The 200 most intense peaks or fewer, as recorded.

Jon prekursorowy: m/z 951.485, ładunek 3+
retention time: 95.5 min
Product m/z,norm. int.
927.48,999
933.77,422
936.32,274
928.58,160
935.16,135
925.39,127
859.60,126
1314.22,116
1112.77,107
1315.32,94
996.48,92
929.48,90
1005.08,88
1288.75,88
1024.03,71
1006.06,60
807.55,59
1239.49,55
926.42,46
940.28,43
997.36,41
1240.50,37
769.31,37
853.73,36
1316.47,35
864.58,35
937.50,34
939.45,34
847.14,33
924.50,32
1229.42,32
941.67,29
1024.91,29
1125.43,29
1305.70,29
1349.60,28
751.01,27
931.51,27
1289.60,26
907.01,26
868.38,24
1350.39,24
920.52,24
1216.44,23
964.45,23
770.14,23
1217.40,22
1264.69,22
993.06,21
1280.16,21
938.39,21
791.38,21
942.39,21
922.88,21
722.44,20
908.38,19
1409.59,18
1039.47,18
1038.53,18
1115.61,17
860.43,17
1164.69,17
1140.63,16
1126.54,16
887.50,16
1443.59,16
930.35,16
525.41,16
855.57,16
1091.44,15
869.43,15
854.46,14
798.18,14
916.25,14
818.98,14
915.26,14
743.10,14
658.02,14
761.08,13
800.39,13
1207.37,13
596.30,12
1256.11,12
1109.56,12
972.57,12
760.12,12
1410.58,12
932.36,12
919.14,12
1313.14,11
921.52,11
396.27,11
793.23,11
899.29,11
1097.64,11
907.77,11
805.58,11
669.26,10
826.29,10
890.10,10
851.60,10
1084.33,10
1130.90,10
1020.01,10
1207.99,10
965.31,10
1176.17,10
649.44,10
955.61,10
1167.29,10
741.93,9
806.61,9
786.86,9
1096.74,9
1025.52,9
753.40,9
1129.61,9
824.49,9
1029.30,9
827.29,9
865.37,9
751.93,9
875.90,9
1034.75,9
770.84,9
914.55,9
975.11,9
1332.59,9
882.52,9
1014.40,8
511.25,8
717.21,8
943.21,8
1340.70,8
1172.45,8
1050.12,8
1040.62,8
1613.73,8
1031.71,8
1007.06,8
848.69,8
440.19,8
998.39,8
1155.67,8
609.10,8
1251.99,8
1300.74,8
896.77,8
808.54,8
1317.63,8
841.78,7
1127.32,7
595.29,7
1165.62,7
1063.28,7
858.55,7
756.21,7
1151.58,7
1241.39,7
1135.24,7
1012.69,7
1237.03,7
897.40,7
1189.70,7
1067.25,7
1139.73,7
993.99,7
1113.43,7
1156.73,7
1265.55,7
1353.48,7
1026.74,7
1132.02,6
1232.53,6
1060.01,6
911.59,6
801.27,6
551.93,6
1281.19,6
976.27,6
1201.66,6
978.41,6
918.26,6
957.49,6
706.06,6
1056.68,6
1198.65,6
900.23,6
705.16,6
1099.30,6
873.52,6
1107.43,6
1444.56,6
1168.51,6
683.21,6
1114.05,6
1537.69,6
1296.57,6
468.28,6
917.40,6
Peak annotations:
868.38  y8
925.39  y9 +G
996.48  y10 +A
1125.43  y11 +E
1239.49  y12 +N
769.31  y15++ +QGL
1288.75  y24++
859.60  y24+++
1216.44  b10
722.44  b12++ +VQ
751.01  b13++ +G
807.55  b14++ +L
864.58  b15++ +N
964.45  b17++ +EA
993.06  b18++ +G
1264.69  b23++
1314.22  b24++ +V
1349.60  b25++ +A
869.43  y8 isotope
926.42  y9 isotope
997.36  y10 isotope
1126.54  y11 isotope
1217.40  b10 isotope
1240.50  y12 isotope
Peptide: FEPTVFR(+10)DTLVQGLNEAGDDLEAVAK(+8)
Conf.: 98%
Next best: n/a
Intensity explained: 20%
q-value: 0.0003
Protein: eIF5-mimic protein 1 (BZW2, Q9Y6E2)
Position in protein: 25-50
Measured neutral mass: 2851.433 Da

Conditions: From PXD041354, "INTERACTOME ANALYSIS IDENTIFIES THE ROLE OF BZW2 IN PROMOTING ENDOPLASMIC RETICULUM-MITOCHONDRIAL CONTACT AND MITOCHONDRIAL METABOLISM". Material from Homo sapiens was analysed. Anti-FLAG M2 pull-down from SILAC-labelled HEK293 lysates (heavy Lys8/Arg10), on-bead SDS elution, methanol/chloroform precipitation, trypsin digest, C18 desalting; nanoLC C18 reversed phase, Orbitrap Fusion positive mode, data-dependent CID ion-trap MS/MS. Digestion: trypsin. Note that the data were acquired on Orbitrap Fusion with CID fragmentation. The fragment scans are low resolution (about ±0.5 m/z).